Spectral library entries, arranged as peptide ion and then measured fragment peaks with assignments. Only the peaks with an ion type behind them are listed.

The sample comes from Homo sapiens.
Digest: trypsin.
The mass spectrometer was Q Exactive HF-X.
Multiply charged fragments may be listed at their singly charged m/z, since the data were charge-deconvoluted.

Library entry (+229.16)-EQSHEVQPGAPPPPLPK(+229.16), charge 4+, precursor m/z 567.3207
(101.071;16) imm Q;
(102.055;11) imm E;
(110.071;71) imm H;
(155.082;51) internal PG;
(167.118;26) internal PP-CO;
(183.149;27) internal PL-CO;
(195.113;39) internal PP;
(198.124;21) internal QP-CO;
(211.144;21) internal PL;
(226.119;67) internal QP;
(230.170;198) cleaved tag;
(237.168;55) y2++;
(283.140;15) internal QPG;
(308.197;16) internal PPL;
(347.181;15) b4-H2O++;
(376.276;151) y1;
(405.250;15) internal PPPL;
(473.329;741) y2;
(487.272;12) b2;
(502.305;15) internal PPPPL;
(574.304;24) b3;
(586.415;43) y3;
(602.302;13) b9-H2O++;
(683.368;67) a4;
(683.466;145) y4;
(711.363;35) b4;
(780.519;229) y5;
(812.411;53) a5;
(840.406;405) b5;
(877.572;54) y6;
(911.480;52) a6;
(939.474;340) b6;
(974.625;36) y7;
(1039.538;81) a7;
(1049.520;29) b7-H2O;
(1067.534;1000) b7;
(1164.585;15) b8;
(1193.611;13) a9;
(1204.585;27) b9-NH3;
(1221.608;469) b9;
(1264.649;71) a10;
(1275.618;23) b10-NH3;
(1292.645;478) b10;
(1389.698;22) b11
Posterior probability: 99%

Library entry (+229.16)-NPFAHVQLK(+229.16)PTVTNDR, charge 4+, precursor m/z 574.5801
(101.071;44) imm Q;
(110.071;1000) imm H;
(120.081;26) imm F;
(175.119;76) y1;
(230.170;306) cleaved tag;
(344.213;74) b1;
(560.340;38) a3;
(588.335;62) b3;
(631.376;28) b13+++;
(659.372;165) b4;
(768.436;33) a5;
(796.431;87) b5;
(802.405;71) y7;
(895.497;18) b6;
(1023.556;23) b7;
(1159.663;34) y8;
(1272.747;33) y9;
(1383.782;43) y10-NH3;
(1400.804;99) y10;
(1493.899;20) b9;
(1499.876;71) y11
Posterior probability: 99%

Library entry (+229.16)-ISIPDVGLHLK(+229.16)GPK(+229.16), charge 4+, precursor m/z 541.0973
(110.071;532) imm H;
(185.092;29) internal PD-CO;
(213.087;129) internal PD;
(223.155;93) internal LH-CO;
(230.170;421) cleaved tag;
(251.150;114) internal LH;
(308.172;87) internal GLH;
(315.259;79) a1;
(343.254;223) b1;
(369.177;34) internal PDVG;
(376.276;126) y1;
(402.292;17) a2;
(407.240;33) internal VGLH;
(412.276;49) b2-H2O;
(430.286;414) b2;
(471.349;30) internal LK(+229.16);
(473.328;137) y2;
(515.376;125) a3;
(525.361;82) b3-H2O;
(530.350;340) y3;
(543.371;539) b3;
(608.408;66) internal HLK(+229.16);
(640.424;12) b4;
(755.451;629) b5;
(854.519;48) b6;
(887.608;751) y4;
(911.541;280) b7;
(996.627;44) a8;
(1000.692;971) y5;
(1024.625;161) b8;
(1137.751;1000) y6;
(1161.687;28) b9;
(1250.838;118) y7;
(1307.857;347) y8;
(1406.926;217) y9;
(1521.956;58) y10;
(1619.005;177) y11;
(2161.376;232) p
Posterior probability: 99%

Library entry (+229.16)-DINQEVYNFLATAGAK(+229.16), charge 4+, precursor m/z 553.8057
(101.071;203) imm Q;
(102.055;192) imm E;
(120.081;546) imm F;
(136.076;512) imm Y;
(145.097;128) internal AT-CO;
(155.081;58) internal AT-H2O;
(173.092;72) internal AT;
(201.124;64) internal EV-CO;
(212.103;35) internal TAG-H2O;
(215.647;188) y2-NH3++;
(228.134;46) internal IN;
(229.118;42) internal EV;
(230.114;36) internal TAG;
(230.170;465) cleaved tag;
(234.124;109) internal NF-CO;
(258.108;67) internal QE;
(262.119;97) internal NF;
(278.114;373) internal YN;
(345.197;254) b1;
(376.276;931) y1;
(425.183;109) internal YNF;
(430.286;62) a2;
(447.313;275) y2;
(458.281;417) b2;
(504.334;1000) y3;
(572.324;567) b3;
(575.371;271) y4;
(676.418;182) y5;
(683.357;33) b4-NH3;
(700.382;274) b4;
(729.445;114) y6-H2O;
(747.456;183) y6;
(812.398;44) b5-NH3;
(829.425;379) b5;
(860.535;50) y7;
(928.494;200) b6;
(1091.556;31) b7;
(1352.669;165) b9
Posterior probability: 99%

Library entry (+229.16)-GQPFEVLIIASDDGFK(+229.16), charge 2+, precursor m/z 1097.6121
(120.081;57) imm F;
(199.181;13) internal LI-CO;
(213.160;17) internal VL;
(217.134;43) internal PF-CO;
(226.119;14) internal QP;
(227.176;22) internal LI;
(229.119;19) internal EV;
(230.170;706) cleaved tag;
(245.129;59) internal PF;
(259.197;44) a1;
(277.119;33) internal FE;
(287.191;282) b1;
(374.173;208) internal PFE;
(376.276;362) y1;
(387.256;440) a2;
(415.251;913) b2;
(473.240;158) internal PFEV;
(512.304;56) b3;
(523.345;82) y2;
(580.367;1000) y3;
(586.325;139) internal PFEVL;
(631.378;135) a4;
(659.373;172) b4;
(677.385;18) y4-H2O;
(695.394;348) y4;
(699.407;53) internal PFEVLI;
(760.422;184) a5;
(771.394;13) b5-NH3;
(788.416;720) b5;
(810.423;96) y5;
(859.489;120) a6;
(879.439;13) y6-H2O;
(887.485;576) b6;
(897.454;200) y6;
(950.485;13) y7-H2O;
(968.491;380) y7;
(972.574;64) a7;
(983.540;17) b7-NH3;
(1000.569;647) b7;
(1063.565;25) y8-H2O;
(1081.576;361) y8;
(1085.661;35) a8;
(1113.654;396) b8;
(1194.661;217) y9;
(1226.737;168) b9;
(1297.772;66) b10;
(1307.744;214) y10;
(1406.812;94) y11;
(1499.838;44) b12;
(1614.858;82) b13;
(1779.980;147) y14;
(2194.221;833) p
Posterior probability: 99%